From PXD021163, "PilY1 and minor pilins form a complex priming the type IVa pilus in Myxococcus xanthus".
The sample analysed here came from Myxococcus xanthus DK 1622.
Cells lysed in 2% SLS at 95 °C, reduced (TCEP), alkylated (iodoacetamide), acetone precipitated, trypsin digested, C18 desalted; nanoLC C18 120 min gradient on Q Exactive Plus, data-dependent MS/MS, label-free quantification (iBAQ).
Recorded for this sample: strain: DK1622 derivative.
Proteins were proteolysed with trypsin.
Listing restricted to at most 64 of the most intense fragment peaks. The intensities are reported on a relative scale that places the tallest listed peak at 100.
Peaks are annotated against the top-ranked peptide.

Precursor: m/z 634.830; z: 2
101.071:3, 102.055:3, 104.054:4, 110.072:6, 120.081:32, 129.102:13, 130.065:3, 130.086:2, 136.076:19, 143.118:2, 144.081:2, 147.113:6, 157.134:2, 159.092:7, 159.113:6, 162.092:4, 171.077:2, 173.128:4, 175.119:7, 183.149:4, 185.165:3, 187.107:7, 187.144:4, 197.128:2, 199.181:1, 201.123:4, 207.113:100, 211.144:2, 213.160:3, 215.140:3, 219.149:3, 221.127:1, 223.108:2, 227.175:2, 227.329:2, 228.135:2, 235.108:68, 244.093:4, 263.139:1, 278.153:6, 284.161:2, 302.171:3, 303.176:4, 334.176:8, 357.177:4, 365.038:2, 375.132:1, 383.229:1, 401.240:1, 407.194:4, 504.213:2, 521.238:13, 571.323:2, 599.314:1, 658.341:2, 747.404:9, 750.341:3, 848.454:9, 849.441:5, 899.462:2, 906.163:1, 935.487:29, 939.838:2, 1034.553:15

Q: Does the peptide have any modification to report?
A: None to report.

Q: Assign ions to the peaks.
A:
| m/z | ion |
|---|---|
| 102.055 | imm. E |
| 104.054 | imm. M |
| 120.081 | imm. F |
| 129.102 | y1-H2O |
| 130.086 | y1-NH3 |
| 147.113 | y1 |
| 159.113 | internal-VS-CO |
| 187.107 | internal-VS |
| 187.144 | internal-TL-CO |
| 197.128 | internal-TL-H2O |
| 199.181 | internal-LI-CO |
| 207.113 | a2 |
| 215.140 | internal-TL |
| 227.175 | internal-LI |
| 228.135 | internal-IN |
| 235.108 | b2 |
| 244.093 | internal-NE |
| 278.153 | y2 |
| 284.161 | internal-STL-H2O |
| 302.171 | internal-STL |
| 334.176 | b3 |
| 357.177 | internal-INE |
| 375.132 | internal-NEM |
| 401.240 | internal-VSTL |
| 407.194 | y3 |
| 504.213 | y4-NH3 |
| 521.238 | y4 |
| 747.404 | y6 |
| 848.454 | y7 |
| 935.487 | y8 |
| 1034.553 | y9 |

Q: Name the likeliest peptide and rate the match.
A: SFVSTLINEMK [0.99]

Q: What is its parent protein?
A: Transcriptional regulator MrpC (mrpC, Q1D244), residues 210 to 220.

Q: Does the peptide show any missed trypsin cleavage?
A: Zero missed sites.